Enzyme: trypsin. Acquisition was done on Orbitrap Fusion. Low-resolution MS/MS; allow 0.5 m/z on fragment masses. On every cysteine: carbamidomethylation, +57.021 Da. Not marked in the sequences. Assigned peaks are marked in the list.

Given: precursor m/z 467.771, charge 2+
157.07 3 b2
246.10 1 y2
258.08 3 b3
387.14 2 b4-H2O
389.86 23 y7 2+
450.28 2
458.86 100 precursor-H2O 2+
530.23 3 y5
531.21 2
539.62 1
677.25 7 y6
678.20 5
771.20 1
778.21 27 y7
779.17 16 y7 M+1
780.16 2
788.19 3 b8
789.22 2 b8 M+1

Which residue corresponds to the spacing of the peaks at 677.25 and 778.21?
A residue mass of 101.05, that of threonine (T), matches the observed gap of 100.96.

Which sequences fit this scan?
GVTFNGLVK [confident]

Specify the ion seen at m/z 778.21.
The ion y7 accounts for m/z 778.21: the last 7 residues (TFNGLVK), charge 1+.

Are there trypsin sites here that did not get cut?
None were missed.